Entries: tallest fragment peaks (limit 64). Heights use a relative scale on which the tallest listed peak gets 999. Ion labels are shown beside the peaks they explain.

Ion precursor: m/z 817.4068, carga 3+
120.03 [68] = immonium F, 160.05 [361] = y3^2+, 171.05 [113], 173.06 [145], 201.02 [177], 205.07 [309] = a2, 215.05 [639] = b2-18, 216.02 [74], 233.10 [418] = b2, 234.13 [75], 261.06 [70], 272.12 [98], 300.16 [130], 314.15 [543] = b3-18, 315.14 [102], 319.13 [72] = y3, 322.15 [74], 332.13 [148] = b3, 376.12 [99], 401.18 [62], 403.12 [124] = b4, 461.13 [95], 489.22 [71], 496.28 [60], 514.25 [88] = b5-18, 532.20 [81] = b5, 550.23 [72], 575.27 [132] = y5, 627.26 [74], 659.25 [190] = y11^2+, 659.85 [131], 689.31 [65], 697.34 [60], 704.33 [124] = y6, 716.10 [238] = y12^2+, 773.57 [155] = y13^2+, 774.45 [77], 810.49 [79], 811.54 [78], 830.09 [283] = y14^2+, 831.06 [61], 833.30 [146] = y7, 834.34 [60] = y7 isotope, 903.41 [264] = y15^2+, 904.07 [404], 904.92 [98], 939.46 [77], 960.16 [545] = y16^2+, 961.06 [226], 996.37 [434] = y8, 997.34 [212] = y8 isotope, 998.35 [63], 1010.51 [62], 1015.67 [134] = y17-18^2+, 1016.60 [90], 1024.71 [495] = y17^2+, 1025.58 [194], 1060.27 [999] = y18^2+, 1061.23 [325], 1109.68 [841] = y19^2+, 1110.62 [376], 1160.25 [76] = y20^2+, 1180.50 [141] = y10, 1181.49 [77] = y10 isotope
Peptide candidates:
1. MTVAELFLDIHAIYEEQQGSR [0.99]
Modified residues: none
Formula: C108H168N28O35S
Matched intensity: 67%
Neutral mass: 2449.199 Da
Residues whose order the peaks leave open: A12-I13, G19-R21

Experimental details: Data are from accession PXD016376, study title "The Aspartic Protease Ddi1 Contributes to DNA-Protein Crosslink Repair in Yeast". Species sampled: Saccharomyces cerevisiae. Peptides were produced with trypsin as the protease. Acquisition details: instrument Orbitrap Fusion, fragmentation HCD. Fragment tolerance: 0.5 m/z.